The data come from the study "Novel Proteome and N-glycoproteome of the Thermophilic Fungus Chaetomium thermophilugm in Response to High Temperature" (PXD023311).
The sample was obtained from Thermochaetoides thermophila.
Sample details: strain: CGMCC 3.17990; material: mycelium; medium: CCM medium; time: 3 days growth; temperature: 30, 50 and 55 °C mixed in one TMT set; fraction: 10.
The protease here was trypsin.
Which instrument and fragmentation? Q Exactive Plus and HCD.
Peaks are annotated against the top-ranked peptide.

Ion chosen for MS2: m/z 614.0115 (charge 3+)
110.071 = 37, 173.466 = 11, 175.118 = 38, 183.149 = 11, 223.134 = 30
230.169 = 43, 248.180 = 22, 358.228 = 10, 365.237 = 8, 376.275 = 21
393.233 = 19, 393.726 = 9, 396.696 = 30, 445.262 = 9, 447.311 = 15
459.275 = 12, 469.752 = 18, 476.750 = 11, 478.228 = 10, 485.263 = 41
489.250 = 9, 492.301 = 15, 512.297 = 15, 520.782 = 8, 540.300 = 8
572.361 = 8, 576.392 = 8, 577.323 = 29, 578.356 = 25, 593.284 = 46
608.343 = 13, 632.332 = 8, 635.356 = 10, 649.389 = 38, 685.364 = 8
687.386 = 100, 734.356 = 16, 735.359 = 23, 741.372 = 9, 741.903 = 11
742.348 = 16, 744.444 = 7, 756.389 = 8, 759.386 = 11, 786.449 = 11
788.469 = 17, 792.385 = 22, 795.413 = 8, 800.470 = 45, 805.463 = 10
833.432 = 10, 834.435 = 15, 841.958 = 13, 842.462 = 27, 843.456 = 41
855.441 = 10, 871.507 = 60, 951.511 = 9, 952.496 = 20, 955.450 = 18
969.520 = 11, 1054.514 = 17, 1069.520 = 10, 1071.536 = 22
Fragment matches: 175.12 [y_1+], 445.26 [y_3+], 223.13 [y_3++], 759.39 [y_7+], 969.52 [y_9+], 485.26 [y_9++], 520.78 [y_10++], 577.32 [y_11++], 741.90 [y_14++], 358.23 [b_1+], 459.28 [b_2+], 572.36 [b_3+], 687.39 [b_4+], 800.47 [b_5+], 871.51 [b_6+], 741.37 [y_7-H2O+], 855.44 [y_8-NH3+], 951.51 [y_9-H2O+], 952.50 [y_9-NH3+], 476.75 [y_9-NH3++], 230.17 [cleaved tag]
First choice: [+229.1629]-QTIDLAPLGAADNRR
Confidence: 0.99
Theoretical neutral mass: 1839.0165 Da; Share of listed intensity explained: 42%; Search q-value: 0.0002; Taxon: Chaetomium thermophilum